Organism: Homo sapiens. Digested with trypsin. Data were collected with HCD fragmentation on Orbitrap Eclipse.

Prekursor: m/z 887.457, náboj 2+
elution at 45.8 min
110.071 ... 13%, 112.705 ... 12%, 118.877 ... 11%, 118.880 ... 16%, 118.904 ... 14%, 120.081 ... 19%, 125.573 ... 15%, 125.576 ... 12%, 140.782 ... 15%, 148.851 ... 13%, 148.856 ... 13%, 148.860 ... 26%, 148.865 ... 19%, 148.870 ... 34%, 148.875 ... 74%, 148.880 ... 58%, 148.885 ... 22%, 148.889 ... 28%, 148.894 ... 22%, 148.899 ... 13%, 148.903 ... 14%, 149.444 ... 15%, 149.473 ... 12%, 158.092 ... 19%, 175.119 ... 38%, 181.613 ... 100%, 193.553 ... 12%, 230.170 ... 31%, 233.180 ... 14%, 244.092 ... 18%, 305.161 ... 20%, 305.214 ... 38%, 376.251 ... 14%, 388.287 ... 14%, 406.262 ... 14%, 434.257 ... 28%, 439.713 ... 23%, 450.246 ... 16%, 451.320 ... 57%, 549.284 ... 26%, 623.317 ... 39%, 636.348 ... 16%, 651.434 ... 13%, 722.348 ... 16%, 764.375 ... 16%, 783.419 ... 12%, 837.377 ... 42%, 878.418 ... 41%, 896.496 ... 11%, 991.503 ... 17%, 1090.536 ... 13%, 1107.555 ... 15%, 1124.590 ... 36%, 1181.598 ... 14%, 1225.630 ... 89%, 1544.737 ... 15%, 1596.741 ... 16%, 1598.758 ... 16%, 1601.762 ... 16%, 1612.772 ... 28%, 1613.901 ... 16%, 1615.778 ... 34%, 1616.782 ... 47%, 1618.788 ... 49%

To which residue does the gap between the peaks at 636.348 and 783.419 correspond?
They sit 147.071 apart, and that matches phenylalanine (F) (residue mass 147.068).

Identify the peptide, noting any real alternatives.
(tmtpro)-EDTNNLFSVQFR 0.99

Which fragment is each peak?
1225.630,y(10)
878.418,b(5)
305.214,whole tag
175.119,y(1)
1124.590,y(9)
434.257,b(1)
549.284,b(2)
305.161,y(2)-NH3
158.092,y(1)-NH3
120.081,imm. F
991.503,b(6)
764.375,b(4)
636.348,y(5)
450.246,y(3)
1107.555,y(9)-NH3
406.262,a(1)
783.419,y(6)
896.496,y(7)

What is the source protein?
Presequence protease, mitochondrial (PITRM1, Q5JRX3), residues 82 to 93.